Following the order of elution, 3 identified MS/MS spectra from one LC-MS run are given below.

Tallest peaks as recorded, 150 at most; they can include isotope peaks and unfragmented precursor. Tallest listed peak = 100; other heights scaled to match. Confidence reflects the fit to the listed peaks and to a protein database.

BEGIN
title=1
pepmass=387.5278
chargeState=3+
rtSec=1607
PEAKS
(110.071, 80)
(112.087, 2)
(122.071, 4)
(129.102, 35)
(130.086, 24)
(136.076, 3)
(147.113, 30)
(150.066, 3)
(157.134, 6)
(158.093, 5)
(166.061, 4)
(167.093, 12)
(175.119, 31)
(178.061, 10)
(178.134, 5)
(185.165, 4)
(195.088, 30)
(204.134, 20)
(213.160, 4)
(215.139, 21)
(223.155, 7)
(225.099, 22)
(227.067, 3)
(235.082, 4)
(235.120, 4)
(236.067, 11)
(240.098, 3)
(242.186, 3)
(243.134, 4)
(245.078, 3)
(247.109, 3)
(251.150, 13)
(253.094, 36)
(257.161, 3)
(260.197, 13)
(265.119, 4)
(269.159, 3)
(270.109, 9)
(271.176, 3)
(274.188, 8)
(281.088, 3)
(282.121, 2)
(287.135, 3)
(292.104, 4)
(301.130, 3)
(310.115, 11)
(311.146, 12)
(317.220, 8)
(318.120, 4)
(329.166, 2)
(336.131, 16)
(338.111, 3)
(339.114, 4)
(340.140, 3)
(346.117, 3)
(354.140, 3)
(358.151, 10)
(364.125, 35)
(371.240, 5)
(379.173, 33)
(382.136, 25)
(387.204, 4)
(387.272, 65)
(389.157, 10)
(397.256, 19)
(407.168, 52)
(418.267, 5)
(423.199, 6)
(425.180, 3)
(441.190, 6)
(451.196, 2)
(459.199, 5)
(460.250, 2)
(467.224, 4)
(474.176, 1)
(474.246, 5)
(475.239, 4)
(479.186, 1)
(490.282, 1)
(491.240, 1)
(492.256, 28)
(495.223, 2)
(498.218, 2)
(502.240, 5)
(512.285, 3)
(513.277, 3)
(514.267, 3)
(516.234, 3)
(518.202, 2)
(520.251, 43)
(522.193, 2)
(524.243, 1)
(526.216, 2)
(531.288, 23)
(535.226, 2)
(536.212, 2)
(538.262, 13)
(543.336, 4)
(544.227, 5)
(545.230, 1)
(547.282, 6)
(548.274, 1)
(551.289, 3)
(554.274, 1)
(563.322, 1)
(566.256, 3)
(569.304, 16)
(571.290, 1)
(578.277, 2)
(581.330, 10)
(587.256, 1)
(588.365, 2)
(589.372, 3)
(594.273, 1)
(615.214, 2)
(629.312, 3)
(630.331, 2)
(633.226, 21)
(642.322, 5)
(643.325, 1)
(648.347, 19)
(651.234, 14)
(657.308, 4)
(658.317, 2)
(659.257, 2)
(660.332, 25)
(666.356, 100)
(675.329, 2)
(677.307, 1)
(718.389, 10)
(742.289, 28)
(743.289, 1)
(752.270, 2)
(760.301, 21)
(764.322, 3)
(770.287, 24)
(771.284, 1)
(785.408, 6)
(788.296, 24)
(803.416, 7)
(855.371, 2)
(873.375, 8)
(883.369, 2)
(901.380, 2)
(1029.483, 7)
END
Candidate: LEDHPGDHLK
Estimated confidence: 99%
Monoisotopic mass: 1159.5622 Da; Precursor mass error: -0.5 ppm; Backbone bonds with an ion: 9 of 9
Labelled peaks: 110.071 -> Imm-H | 129.102 -> y1-H2O | 130.086 -> y1-NH3 | 147.113 -> y1 | 215.139 -> a2 | 242.186 -> y2-H2O | 243.134 -> b2 | 260.197 -> y2 | 270.109 -> internal PGD | 310.115 -> internal GDH | 364.125 -> internal EDH-H2O | 382.136 -> internal EDH | 397.256 -> y3 | 407.168 -> internal DHPG | 423.199 -> internal GDHL | 451.196 -> b8(2+) | 467.224 -> a4 | 479.186 -> internal EDHP | 495.223 -> b4 | 512.285 -> y4 | 520.251 -> internal PGDHL | 524.243 -> y9(2+) | 551.289 -> y5-H2O | 569.304 -> y5 | 648.347 -> y6-H2O | 666.356 -> y6 | 764.322 -> b7 | 785.408 -> y7-H2O | 803.416 -> y7 | 883.369 -> b8-H2O | 901.380 -> b8 | 1029.483 -> y9-H2O
Likely co-fragmented peptide: GHYTIGK [z=2] - 195.088 -> b2 | 204.134 -> y2 | 317.220 -> y3 | 358.151 -> b3 | 418.267 -> y4 | 459.199 -> b4 | 581.330 -> y5 | 718.389 -> y6

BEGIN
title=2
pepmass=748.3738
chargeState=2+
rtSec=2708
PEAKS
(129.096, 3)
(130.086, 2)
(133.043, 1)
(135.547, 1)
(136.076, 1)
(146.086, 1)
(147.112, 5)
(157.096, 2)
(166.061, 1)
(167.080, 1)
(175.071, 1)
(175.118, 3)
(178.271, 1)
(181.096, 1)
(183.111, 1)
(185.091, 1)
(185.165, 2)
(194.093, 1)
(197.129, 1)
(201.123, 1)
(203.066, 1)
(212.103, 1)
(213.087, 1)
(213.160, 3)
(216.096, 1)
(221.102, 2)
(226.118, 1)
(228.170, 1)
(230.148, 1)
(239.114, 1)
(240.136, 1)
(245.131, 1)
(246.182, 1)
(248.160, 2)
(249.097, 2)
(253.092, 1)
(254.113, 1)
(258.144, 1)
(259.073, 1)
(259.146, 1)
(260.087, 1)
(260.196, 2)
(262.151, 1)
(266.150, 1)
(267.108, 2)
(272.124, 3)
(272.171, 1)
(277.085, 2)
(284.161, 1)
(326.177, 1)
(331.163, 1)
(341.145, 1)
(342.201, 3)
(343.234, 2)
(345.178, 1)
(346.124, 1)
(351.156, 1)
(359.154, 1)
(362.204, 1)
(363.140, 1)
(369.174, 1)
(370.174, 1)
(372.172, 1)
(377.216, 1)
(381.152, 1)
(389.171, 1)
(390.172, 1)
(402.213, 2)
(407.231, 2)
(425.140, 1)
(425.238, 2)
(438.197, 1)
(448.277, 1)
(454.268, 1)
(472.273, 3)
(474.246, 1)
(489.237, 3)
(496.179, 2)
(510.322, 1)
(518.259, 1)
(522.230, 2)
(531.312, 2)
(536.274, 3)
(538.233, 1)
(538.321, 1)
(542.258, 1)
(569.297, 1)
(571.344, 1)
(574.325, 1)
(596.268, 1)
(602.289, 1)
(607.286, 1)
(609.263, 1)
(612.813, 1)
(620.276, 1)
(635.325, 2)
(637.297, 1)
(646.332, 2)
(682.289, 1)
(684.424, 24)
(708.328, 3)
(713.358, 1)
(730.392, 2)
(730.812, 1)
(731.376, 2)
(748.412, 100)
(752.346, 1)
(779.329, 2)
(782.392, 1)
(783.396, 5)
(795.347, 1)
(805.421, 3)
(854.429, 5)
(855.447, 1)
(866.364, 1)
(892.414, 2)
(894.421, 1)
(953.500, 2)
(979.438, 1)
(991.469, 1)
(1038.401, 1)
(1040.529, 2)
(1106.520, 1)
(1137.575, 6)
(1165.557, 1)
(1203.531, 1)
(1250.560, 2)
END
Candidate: VGDSPSVAHDGDLVK
Estimated confidence: 99%
Monoisotopic mass: 1494.7314 Da; Precursor mass error: +1.1 ppm; Backbone bonds with an ion: 11 of 14
Labelled peaks: 130.086 -> y1-NH3 | 147.112 -> y1 | 157.096 -> b2 | 228.170 -> y2-H2O | 246.182 -> y2 | 254.113 -> b3-H2O | 258.144 -> internal SVA | 260.087 -> internal GDS | 266.150 -> internal PSV-H2O | 272.124 -> b3 | 284.161 -> internal PSV | 331.163 -> a4 | 341.145 -> b4-H2O | 359.154 -> b4 | 381.152 -> internal AHDG | 425.140 -> internal HDGD | 438.197 -> b5-H2O | 531.312 -> y5 | 569.297 -> y11(2+) | 612.813 -> y12(2+) | 646.332 -> y6 | 783.396 -> y7 | 854.429 -> y8 | 953.500 -> y9 | 1040.529 -> y10 | 1137.575 -> y11 | 1250.560 -> b13

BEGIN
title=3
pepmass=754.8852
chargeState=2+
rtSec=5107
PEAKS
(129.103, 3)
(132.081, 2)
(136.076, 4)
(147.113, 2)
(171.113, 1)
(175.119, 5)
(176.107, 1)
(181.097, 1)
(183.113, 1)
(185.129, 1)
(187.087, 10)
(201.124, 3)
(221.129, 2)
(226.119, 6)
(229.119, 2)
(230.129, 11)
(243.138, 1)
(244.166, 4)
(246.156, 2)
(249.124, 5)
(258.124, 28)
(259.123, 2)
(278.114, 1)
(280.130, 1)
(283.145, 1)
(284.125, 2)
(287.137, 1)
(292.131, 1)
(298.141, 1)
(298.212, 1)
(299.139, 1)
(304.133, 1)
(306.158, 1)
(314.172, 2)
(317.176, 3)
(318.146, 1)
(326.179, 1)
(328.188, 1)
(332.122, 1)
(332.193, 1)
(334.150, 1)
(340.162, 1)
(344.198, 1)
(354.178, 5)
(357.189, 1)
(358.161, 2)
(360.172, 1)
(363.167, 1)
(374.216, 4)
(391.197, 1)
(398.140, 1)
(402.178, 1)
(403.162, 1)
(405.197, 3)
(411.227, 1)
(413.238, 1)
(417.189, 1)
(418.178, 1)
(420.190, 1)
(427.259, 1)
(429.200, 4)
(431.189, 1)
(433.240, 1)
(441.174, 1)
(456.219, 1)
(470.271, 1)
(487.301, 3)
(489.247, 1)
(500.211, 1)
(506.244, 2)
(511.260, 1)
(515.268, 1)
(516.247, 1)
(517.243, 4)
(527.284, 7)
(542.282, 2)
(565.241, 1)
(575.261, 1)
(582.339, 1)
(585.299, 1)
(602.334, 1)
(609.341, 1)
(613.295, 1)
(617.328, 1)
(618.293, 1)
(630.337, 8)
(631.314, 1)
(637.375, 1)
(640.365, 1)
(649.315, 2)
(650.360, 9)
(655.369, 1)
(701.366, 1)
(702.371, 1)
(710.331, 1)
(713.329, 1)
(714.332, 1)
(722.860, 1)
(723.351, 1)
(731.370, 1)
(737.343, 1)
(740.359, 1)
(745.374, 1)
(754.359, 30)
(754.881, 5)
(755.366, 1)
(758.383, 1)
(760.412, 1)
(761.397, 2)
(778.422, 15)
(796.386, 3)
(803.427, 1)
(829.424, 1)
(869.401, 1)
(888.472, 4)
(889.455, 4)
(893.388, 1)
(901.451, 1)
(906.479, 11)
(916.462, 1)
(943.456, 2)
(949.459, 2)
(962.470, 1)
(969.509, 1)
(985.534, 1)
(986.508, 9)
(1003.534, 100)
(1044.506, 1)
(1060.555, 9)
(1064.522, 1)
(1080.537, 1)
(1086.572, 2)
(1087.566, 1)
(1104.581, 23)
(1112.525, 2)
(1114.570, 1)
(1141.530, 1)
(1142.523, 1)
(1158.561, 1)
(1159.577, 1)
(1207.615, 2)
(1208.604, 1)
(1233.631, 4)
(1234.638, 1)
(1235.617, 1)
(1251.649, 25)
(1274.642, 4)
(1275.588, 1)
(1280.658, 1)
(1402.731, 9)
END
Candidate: AWFTPQQYIQAR
Estimated confidence: 99%
Monoisotopic mass: 1507.7572 Da; Precursor mass error: -0.9 ppm; Backbone bonds with an ion: 10 of 11
Labelled peaks: 136.076 -> Imm-Y | 175.119 -> y1 | 221.129 -> internal FT-CO | 226.119 -> internal PQ | 230.129 -> a2 | 246.156 -> y2 | 249.124 -> internal FT | 258.124 -> b2 | 292.131 -> internal QY | 354.178 -> internal PQQ | 357.189 -> y3-NH3 | 374.216 -> y3 | 405.197 -> b3 | 420.190 -> internal QQY | 470.271 -> y4-NH3 | 487.301 -> y4 | 506.244 -> b4 | 517.243 -> internal PQQY | 617.328 -> y10-H2O(2+) | 650.360 -> y5 | 758.383 -> internal PQQYIQ | 761.397 -> y6-NH3 | 778.422 -> y6 | 889.455 -> y7-NH3 | 906.479 -> y7 | 986.508 -> y8-NH3 | 1003.534 -> y8 | 1086.572 -> y9-H2O | 1087.566 -> y9-H2O iso1 | 1104.581 -> y9 | 1233.631 -> y10-H2O | 1234.638 -> y10-H2O iso1 | 1251.649 -> y10

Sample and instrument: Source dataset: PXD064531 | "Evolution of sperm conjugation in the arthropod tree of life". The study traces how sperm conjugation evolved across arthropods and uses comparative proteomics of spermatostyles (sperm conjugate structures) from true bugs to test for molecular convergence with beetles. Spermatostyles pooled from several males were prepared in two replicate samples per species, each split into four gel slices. Sample conditions: organism: Cuerna striata; material: spermatostyles (pooled from several males); extract: SDS-PAGE gel slice, in-gel tryptic digest; fraction: gel slice 3. Proteolysis: trypsin. Spectrometer: Orbitrap Fusion Lumos.